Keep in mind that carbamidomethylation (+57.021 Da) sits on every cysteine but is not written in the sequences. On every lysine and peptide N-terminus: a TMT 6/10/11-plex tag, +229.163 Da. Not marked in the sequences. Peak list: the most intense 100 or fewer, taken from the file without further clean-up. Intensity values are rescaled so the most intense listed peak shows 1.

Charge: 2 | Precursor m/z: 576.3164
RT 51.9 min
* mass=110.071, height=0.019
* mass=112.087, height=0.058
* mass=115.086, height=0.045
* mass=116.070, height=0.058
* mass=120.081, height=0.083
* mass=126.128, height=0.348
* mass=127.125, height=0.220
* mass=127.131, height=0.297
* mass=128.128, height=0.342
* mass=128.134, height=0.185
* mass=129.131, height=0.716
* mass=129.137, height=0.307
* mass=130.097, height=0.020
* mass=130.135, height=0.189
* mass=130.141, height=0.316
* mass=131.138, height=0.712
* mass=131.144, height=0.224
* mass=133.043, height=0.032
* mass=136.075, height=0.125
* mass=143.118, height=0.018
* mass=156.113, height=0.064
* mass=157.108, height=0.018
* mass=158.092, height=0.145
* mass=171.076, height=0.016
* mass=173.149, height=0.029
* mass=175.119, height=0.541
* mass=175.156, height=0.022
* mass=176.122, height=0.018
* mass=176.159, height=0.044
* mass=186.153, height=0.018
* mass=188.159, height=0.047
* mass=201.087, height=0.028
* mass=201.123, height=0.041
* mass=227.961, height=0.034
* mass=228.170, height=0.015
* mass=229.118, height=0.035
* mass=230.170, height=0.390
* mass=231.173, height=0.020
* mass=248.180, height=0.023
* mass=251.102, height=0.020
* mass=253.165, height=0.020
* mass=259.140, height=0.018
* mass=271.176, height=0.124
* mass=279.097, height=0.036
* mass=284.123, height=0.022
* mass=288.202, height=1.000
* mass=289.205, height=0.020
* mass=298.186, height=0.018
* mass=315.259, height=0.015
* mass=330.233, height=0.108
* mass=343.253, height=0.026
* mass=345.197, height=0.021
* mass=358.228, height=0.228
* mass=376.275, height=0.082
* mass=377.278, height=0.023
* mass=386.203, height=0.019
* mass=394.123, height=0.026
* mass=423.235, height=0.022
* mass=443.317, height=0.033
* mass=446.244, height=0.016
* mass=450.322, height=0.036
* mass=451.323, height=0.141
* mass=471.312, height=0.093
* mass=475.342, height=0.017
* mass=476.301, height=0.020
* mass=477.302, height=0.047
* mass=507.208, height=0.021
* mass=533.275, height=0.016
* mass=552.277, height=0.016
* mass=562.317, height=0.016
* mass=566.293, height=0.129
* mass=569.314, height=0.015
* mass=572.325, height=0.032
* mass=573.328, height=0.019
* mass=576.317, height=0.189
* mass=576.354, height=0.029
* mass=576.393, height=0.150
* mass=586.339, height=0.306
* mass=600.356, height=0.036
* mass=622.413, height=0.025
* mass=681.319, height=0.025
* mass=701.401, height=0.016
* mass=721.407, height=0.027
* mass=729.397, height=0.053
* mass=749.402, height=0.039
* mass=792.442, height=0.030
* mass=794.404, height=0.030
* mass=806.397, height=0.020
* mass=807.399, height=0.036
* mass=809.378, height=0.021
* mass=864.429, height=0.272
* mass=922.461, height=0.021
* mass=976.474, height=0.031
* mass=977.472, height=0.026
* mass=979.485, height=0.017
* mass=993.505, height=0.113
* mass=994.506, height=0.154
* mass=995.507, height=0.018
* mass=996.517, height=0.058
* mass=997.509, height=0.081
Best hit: LQEEFTR, 99%
Modified residues: only the fixed ones | Molecular formula: C48[13C]4H83N12[15N]O16 | Monoisotopic mass: 1150.6185 Da | Precursor error: -0.2 ppm | Matched intensity: 56% | Bond coverage: 5 of 6 | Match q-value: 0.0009 | Organism: Drosophila melanogaster
Peaks accounted for: {"175.119": "y1", "423.235": "y3", "552.277": "y4", "681.319": "y5", "809.378": "y6", "343.253": "b1", "471.312": "b2", "600.356": "b3", "729.397": "b4", "157.108": "y1-H2O", "158.092": "y1-NH3", "259.140": "y2-NH3", "315.259": "a1", "443.317": "a2", "701.401": "a4", "576.317": "p²⁺", "112.087": "R-NH3 immonium", "120.081": "F immonium", "230.170": "tag ion", "126.128": "reporter ion", "127.125": "reporter ion", "127.131": "reporter ion", "128.128": "reporter ion", "128.134": "reporter ion", "129.131": "reporter ion", "129.137": "reporter ion", "130.135": "reporter ion", "130.141": "reporter ion", "131.138": "reporter ion", "131.144": "reporter ion", "176.122": "y1 iso1", "231.173": "tag ion iso1"}

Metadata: Organism(s): Drosophila melanogaster. Recorded for this sample: material: embryos; time: 18-24 h after egg laying; extract: anti-HA immunoprecipitation; mixed conditions: BRWD3-HA IP and Oregon-R control IP, 3 replicates each. Proteins were cut into peptides with trypsin. Peptides were fragmented with HCD and the spectra were recorded on Orbitrap Fusion.